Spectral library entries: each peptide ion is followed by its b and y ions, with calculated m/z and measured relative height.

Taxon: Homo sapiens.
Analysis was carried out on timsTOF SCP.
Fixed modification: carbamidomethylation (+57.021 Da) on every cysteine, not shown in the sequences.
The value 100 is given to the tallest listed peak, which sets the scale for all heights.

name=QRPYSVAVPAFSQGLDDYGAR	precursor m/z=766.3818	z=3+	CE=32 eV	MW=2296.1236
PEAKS
246.1561 (10) y2
366.1954 (36) b6^2+
401.7140 (44) b7^2+
433.7038 (56) y8^2+
451.2481 (95) b8^2+
466.2408 (41) y4
499.7745 (68) b9^2+
535.2931 (38) b10^2+
541.2491 (70) y10^2+
581.2678 (26) y5
608.8273 (49) b11^2+
614.7833 (31) y11^2+
632.3151 (22) b5
652.3433 (74) b12^2+
696.2947 (50) y6
698.8282 (73) y13^2+
716.3726 (26) b13^2+
731.3835 (31) b6
744.8834 (45) b14^2+
801.4254 (47) b15^2+
802.4206 (100) b7
809.3788 (18) y7
858.9388 (44) b16^2+
866.4003 (30) y8
901.4890 (35) b8
916.4523 (38) b17^2+
994.4589 (38) y9
997.9839 (10) b18^2+
1026.4948 (55) b19^2+
1069.5789 (10) b10
1081.4908 (44) y10
1228.5593 (28) y11
1303.6793 (23) b12
1396.6492 (11) y13
END

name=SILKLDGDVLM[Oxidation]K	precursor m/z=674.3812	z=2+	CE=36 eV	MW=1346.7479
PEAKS
294.1482 (93) y2
314.2074 (69) b3
407.2323 (54) y3
442.3024 (59) b4
506.3007 (37) y4
555.3865 (59) b5
621.3276 (62) y5
670.4134 (48) b6
678.3491 (100) y6
793.3760 (63) y7
842.4618 (56) b8
906.4601 (52) y8
941.5302 (46) b9
1034.5551 (52) y9
1147.6392 (75) y10
END

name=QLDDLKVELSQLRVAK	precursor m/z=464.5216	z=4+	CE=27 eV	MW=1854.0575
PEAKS
401.2507 (88) y7^2+
457.7927 (100) y8^2+
473.3195 (90) y4
571.3086 (24) b10^2+
586.4035 (60) y5
714.4621 (39) y6
801.4941 (62) y7
END

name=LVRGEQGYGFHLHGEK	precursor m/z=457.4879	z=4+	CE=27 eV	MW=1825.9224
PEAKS
333.1768 (64) y3
360.6930 (100) y6^2+
369.2609 (39) b3
462.7379 (47) y8^2+
470.2358 (41) y4
544.2696 (50) y9^2+
555.3250 (59) b5
583.3198 (67) y5
636.8096 (10) y11^2+
720.3787 (50) y6
740.4050 (34) b7
867.4471 (44) y7
END

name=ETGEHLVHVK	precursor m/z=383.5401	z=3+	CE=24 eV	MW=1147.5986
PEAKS
246.1812 (33) y2
366.7294 (85) y6^2+
383.2401 (28) y3
431.2507 (8) y7^2+
459.7614 (100) y8^2+
482.3085 (47) y4
501.7538 (37) b9^2+
510.2853 (49) y9^2+
554.2205 (40) b5
595.3926 (32) y5
732.4515 (24) y6
END

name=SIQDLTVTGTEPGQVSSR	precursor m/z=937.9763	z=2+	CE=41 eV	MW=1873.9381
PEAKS
329.1819 (63) b3
349.1830 (100) y3
444.2089 (47) b4
557.2930 (91) b5
576.3100 (57) y5
658.3406 (8) b6
730.3842 (65) y7
757.4091 (51) b7
858.4567 (43) b8
859.4268 (64) y8
960.4745 (62) y9
1017.4960 (77) y10
1118.5437 (70) y11
1217.6121 (43) y12
END

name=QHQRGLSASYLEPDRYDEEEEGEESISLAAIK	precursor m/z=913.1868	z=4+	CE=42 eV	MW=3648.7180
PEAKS
331.2340 (49) y3
401.7553 (6) y8^2+
402.2711 (59) y4
404.2146 (34) b7^2+
439.7332 (55) b8^2+
483.2492 (61) b9^2+
515.3552 (48) y5
530.7979 (53) y10^2+
602.3872 (48) y6
621.3229 (100) b11^2+
623.8299 (77) y12^2+
685.8442 (84) b12^2+
715.4713 (54) y7
752.8725 (37) y14^2+
802.5033 (54) y8
931.5459 (49) y9
1060.5885 (51) y10
1117.6100 (31) y11
1128.5544 (31) b10
1138.0223 (60) b19^2+
1140.5293 (81) y20^2+
1202.5437 (49) b20^2+
1205.0507 (60) y21^2+
1246.6525 (6) y12
1261.5927 (41) y22^2+
END

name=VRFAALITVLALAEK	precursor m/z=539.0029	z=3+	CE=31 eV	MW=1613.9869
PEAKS
202.1263 (7) b3^2+
347.1925 (40) y3
531.3137 (29) y5
545.3195 (100) b5
644.3978 (23) y6
658.4035 (44) b6
743.4662 (80) y7
771.4875 (24) b7
872.5353 (55) b8
1155.7249 (7) b11
END

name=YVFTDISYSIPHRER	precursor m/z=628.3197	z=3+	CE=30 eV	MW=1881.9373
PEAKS
263.1390 (55) b2
626.2820 (53) b5
629.3386 (100) y10^2+
694.3743 (66) y5
712.3483 (7) b12^2+
737.3759 (86) y12^2+
810.9101 (64) y13^2+
860.4443 (47) y14^2+
END

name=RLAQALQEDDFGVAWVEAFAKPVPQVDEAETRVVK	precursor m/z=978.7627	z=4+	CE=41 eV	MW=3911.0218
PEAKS
573.3117 (82) y10^2+
653.4093 (57) b6
672.8307 (100) b12^2+
783.9279 (77) y14^2+
850.9232 (44) b15^2+
931.5208 (41) y8
992.5468 (72) y18^2+
1271.6581 (54) b23^2+
1370.7274 (57) y12
END